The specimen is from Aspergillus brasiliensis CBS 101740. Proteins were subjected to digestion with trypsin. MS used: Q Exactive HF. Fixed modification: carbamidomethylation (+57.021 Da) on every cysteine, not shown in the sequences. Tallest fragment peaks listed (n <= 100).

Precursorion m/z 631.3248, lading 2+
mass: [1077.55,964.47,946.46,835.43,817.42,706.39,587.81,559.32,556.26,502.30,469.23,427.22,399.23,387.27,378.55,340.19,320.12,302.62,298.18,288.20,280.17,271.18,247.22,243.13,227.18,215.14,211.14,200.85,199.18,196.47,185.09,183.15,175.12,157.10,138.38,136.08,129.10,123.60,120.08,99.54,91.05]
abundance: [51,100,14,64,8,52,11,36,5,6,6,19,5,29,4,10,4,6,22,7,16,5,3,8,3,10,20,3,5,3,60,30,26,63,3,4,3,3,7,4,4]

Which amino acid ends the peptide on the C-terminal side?
Residue: arginine (R).

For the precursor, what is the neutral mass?
1260.635 Da, which is the difference m/z − 1.00728 multiplied by 2.

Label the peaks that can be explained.
120.08 -> immonium F | 157.10 -> a2+ | 175.12 -> y1+ | 183.15 -> internal PL-CO | 185.09 -> b2+ | 211.14 -> internal PL | 215.14 -> internal LE-CO | 243.13 -> internal LE | 271.18 -> y2-NH3+ | 280.17 -> y5++ | 288.20 -> y2+ | 298.18 -> b3+ | 320.12 -> internal FGD | 340.19 -> internal PLE | 387.27 -> y3+ | 399.23 -> a4+ | 427.22 -> b4+ | 502.30 -> y4+ | 556.26 -> b5+ | 559.32 -> y5+ | 587.81 -> y10++ | 706.39 -> y6+ | 817.42 -> y7-H2O+ | 835.43 -> y7+ | 946.46 -> y8-H2O+ | 964.47 -> y8+ | 1077.55 -> y9+

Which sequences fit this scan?
SPLEEFGDVLR
Confidence: 99%

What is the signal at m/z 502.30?
The annotation at m/z 502.30 is y4+, which stands for the last 4 residues (DVLR), charge 1+.

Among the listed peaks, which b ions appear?
b2, b3, b4 and b5.